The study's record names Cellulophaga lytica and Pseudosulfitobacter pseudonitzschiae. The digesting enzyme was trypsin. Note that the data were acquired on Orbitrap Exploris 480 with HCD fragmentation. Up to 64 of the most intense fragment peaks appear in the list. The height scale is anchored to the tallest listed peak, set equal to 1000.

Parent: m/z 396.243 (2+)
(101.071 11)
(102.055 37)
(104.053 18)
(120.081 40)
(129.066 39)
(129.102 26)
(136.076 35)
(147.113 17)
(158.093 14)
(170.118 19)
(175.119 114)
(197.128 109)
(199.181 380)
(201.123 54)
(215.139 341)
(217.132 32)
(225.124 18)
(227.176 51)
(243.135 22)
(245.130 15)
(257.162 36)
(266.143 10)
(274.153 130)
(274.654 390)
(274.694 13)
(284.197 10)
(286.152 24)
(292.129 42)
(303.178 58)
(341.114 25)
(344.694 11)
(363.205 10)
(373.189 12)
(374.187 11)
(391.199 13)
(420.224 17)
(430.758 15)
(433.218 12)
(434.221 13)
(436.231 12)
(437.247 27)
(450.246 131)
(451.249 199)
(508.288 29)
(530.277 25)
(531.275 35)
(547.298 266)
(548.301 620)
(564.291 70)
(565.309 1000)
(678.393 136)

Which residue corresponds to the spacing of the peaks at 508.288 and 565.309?
The gap comes to 57.021. The residue that fits is glycine (G), residue mass 57.021.

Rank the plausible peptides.
LIGAYVR
Probability: 99%
Other possibilities: none found

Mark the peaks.
175.119 -> y1+, 437.247 -> y3+, 508.288 -> y4+, 565.309 -> y5+, 678.393 -> y6+, 227.176 -> b2+, 284.197 -> b3+, 158.093 -> y1-NH3+, 257.162 -> y2-NH3+, 420.224 -> y3-NH3+, 199.181 -> a2+, 292.129 -> int GAY, 391.199 -> int GAYV, 136.076 -> immonium Y

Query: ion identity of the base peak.
The m/z 565.309 peak is y5+, meaning the last 5 residues (GAYVR), charge 1+.

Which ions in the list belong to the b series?
b2 and b3.